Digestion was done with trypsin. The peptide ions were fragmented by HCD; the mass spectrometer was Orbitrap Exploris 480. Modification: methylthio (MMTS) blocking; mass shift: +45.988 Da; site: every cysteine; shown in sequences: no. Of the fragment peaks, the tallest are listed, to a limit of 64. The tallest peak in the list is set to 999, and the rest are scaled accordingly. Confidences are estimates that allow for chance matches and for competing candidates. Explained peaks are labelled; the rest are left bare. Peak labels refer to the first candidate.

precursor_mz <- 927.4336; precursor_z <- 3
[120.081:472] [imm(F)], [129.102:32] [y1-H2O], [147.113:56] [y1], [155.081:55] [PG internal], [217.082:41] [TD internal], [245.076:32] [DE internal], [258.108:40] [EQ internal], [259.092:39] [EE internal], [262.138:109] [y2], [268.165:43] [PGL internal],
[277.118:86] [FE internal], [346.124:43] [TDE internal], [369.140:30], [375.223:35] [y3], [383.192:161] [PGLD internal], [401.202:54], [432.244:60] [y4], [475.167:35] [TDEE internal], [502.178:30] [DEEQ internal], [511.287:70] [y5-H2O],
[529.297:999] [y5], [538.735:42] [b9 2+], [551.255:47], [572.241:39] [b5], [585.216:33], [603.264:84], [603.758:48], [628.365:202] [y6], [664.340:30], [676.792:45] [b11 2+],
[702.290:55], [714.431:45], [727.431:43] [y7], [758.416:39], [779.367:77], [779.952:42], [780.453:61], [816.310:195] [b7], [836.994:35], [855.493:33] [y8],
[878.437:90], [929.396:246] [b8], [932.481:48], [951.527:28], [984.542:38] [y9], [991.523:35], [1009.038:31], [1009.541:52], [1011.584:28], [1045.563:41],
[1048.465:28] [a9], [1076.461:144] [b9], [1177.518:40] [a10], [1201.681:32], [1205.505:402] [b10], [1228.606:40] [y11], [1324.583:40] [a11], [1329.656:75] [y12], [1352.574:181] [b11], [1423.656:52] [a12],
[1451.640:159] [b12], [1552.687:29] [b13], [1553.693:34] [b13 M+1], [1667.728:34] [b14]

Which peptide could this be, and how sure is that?
RGQDDEDLFEFVTDEEQVVPGLDK
Assignment confidence: high
Lower-ranked matches: -

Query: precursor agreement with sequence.
Calculated m/z 927.4348 implies an error of -1.3 ppm.